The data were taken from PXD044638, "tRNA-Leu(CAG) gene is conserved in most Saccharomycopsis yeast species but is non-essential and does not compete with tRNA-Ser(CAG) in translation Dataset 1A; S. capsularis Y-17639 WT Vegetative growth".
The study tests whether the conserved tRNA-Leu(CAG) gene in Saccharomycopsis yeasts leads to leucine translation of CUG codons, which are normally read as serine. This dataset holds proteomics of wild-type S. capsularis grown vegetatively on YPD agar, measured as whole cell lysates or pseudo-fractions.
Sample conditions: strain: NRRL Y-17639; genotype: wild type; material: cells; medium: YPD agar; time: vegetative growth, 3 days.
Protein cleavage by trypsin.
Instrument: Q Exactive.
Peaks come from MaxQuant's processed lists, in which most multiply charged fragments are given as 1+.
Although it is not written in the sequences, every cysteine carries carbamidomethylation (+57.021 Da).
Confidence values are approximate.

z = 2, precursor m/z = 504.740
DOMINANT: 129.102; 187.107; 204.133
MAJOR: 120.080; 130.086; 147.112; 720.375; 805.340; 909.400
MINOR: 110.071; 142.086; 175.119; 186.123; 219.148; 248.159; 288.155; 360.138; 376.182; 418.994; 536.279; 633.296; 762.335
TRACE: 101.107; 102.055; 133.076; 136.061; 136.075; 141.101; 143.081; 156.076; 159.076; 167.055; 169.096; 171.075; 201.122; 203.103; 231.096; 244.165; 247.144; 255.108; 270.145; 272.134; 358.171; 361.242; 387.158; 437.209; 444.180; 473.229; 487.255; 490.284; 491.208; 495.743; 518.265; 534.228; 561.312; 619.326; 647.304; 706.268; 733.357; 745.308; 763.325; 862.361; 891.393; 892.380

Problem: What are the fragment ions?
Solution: 147.112: y_1 +K, 204.133: y_2 +G, 376.182: y_4 +GD, 491.208: y_5 +N[+0.9840], 647.304: y_6 +R, 762.335: y_7 +D, 909.400: y_8 +F, 247.144: b_2 +VF, 518.265: b_4 +DR, 633.296: b_5 +N[+0.9840], 805.340: b_7 +GD, 862.361: b_8 +G, 129.102: y_1-H2O, 130.086: y_1-NH3, 186.123: y_2-H2O, 187.107: y_2-NH3, 358.171: y_4-H2O, 745.308: y_7-NH3, 891.393: y_8-H2O, 892.380: y_8-NH3, 219.148: a_2, 272.134: int. DR, 387.158: int. DRN[+0.9840], 444.180: int. DRN[+0.9840]G, 534.228: int. FDRN[+0.9840], 101.107: imm(K), 120.080: imm(F)

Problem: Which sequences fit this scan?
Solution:
* VFDRN[+0.9840]GDGK (99%)

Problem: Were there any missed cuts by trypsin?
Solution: Missed cleavages: 1; C-terminal to R4.

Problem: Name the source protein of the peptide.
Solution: Calmodulin (DASC09_054460, A0AAV5QUC5, Saccharomycopsis crataegensis), residues 92 to 100.